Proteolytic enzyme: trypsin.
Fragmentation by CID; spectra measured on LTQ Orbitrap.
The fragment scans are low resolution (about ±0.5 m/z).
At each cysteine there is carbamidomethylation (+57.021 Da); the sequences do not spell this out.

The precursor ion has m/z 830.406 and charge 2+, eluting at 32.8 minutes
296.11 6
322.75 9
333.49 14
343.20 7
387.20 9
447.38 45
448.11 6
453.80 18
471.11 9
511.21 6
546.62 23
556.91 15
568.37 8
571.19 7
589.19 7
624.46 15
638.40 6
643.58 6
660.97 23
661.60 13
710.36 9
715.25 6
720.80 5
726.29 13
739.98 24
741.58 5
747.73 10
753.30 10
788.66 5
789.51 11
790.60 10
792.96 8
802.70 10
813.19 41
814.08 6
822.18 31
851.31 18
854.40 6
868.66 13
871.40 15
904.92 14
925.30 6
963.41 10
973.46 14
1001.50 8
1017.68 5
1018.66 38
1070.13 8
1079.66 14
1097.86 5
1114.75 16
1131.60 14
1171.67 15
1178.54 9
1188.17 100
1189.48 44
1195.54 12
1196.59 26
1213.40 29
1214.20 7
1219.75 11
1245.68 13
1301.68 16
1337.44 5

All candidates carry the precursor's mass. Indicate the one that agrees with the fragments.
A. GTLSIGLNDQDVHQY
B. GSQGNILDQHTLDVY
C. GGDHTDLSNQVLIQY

A, sequence GTLSIGLNDQDVHQY.

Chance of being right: 99%
Annotation:
447.38 y3
1018.66 y8
1196.59 b12-NH3
739.98 b14(2+)
1301.68 y11
1114.75 b11
1171.67 y10-NH3
871.40 b9
624.46 b7-H2O
1131.60 y9
661.60 y5
1195.54 b12-H2O
789.51 y6
1001.50 y8-NH3
792.96 y14-H2O(2+)
854.40 b9-NH3
511.21 b6-H2O